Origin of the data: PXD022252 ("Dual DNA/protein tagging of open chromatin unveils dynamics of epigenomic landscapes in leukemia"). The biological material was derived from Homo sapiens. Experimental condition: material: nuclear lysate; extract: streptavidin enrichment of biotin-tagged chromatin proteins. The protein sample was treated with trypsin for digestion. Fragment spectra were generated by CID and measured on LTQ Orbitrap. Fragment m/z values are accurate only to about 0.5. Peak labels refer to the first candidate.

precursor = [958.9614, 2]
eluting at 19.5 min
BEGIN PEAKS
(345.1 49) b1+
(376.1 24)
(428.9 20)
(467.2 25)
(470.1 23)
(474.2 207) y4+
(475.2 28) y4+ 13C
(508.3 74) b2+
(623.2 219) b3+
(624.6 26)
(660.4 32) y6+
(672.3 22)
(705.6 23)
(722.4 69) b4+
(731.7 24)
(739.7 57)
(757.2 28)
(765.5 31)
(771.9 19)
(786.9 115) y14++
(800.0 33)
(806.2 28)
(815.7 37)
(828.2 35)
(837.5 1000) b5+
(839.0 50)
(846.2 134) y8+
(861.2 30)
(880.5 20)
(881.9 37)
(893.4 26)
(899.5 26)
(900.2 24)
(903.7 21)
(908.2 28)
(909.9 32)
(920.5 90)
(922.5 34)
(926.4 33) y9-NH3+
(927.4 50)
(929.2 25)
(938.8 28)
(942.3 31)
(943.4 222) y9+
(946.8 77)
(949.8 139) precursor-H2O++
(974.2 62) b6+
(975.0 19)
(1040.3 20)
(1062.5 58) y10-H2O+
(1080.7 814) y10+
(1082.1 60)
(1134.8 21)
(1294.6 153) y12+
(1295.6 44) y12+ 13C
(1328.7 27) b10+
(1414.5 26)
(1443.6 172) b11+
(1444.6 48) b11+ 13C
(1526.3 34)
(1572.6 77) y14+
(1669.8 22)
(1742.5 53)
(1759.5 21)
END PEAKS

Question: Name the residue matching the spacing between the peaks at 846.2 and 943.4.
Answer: Gap 97.2: proline (P), residue mass 97.1.

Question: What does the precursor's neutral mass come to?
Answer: A neutral mass of 1915.908 Da follows from (m/z − 1.00728) × 2.

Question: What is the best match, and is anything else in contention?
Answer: {"(+229.16)-DYDVDHPGEADSVLR": 0.99}

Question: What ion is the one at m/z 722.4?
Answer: mz=722.4; ion=b4+; description=the first 4 residues (DYDV), charge 1+

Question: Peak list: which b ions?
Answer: b1, b2, b3, b4, b5, b6, b10 and b11.

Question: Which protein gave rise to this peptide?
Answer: SURP and G-patch domain-containing protein 2 (SUGP2, Q8IX01), residues 190 to 204.

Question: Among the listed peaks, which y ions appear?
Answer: y4, y6, y8, y9, y10, y12 and y14.